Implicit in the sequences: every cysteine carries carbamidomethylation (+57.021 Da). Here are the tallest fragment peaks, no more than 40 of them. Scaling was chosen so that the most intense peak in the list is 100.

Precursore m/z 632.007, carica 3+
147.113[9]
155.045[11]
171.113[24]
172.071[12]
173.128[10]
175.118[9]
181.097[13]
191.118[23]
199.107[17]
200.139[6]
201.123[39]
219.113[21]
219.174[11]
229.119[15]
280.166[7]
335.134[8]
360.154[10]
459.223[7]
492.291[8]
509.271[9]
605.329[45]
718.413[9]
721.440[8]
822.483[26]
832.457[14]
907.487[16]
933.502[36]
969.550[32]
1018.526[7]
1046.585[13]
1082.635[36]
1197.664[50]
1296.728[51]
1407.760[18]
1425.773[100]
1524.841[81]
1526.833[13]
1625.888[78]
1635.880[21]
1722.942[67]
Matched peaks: 175.118 is y1 | 492.291 is y4 | 721.440 is y6 | 822.483 is y7 | 969.550 is y8 | 1082.635 is y9 | 1197.664 is y10 | 1296.728 is y11 | 1425.773 is y12 | 1524.841 is y13 | 1625.888 is y14 | 1722.942 is y15 | 172.071 is b2 | 1407.760 is y12-H2O | 155.045 is b2-NH3 | 171.113 is int GL | 173.128 is int TV-CO | 181.097 is int PT-H2O | 199.107 is int PT | 200.139 is int K[Methyl]G | 201.123 is int TV | 229.119 is int VE
Assignment: GNPTVEVDLFTSK[Methyl]GLFR (85%); alternatively something unlisted (15%)
Molecular formula: C86H136N22O26
Source protein: Alpha-enolase (ENO1, P06733)
Location: 16-32

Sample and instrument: organism=Homo sapiens. The sample: material: laser-microdissected glomeruli (FFPE kidney biopsy); clinical group: C3 glomerulonephritis. The proteins underwent trypsin digestion.